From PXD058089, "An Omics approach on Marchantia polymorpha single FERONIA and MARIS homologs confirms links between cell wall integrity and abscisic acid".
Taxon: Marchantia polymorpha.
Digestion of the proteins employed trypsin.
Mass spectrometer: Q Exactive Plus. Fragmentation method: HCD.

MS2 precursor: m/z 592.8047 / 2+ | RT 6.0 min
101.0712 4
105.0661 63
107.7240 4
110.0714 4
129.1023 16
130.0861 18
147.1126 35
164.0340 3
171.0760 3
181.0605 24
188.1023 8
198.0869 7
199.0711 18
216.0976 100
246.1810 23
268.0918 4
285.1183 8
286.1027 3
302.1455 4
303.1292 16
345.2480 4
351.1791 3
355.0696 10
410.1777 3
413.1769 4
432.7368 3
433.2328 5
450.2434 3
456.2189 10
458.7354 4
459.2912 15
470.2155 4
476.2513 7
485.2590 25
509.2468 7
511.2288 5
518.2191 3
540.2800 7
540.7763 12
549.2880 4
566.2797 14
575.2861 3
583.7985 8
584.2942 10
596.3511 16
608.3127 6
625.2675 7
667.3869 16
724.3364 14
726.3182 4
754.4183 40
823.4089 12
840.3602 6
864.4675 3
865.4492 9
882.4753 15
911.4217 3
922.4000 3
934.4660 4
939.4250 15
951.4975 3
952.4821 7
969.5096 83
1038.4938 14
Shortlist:
1. SQSQSAHNVVK 99%
Formula: C48H81N17O18
Theoretical neutral mass: 1183.5945 Da
Matched intensity: 75%
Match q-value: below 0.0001
Measured neutral mass: 1183.595 Da
Identified fragments: y1 (147.1126) | y2 (246.1810) | y3 (345.2480) | y4 (459.2912) | y5 (596.3511) | y6 (667.3869) | y7 (754.4183) | y8 (882.4753) | y9 (969.5096) | y9 2+ (485.2590) | y10 2+ (549.2880) | b2 (216.0976) | b3 (303.1292) | b5 (518.2191) | b7 (726.3182) | b8 (840.3602) | b9 (939.4250) | b9 2+ (470.2155) | b10 (1038.4938) | y1-H2O (129.1023) | y1-NH3 (130.0861) | y8-H2O (864.4675) | y8-NH3 (865.4492) | y8-H2O 2+ (432.7368) | y8-NH3 2+ (433.2328) | y9-H2O (951.4975) | y9-NH3 (952.4821) | y9-H2O 2+ (476.2513) | y10-H2O 2+ (540.2800) | y10-NH3 2+ (540.7763) | b2-H2O (198.0869) | b2-NH3 (199.0711) | b3-H2O (285.1183) | b3-NH3 (286.1027) | b4-H2O (413.1769) | b9-NH3 (922.4000) | a2 (188.1023) | parent-H2O 2+ (583.7985) | parent-NH3 2+ (584.2942) | HNV internal (351.1791) | SAHN internal (410.1777) | HNVV internal (450.2434) | immonium Q (101.0712) | immonium H (110.0714)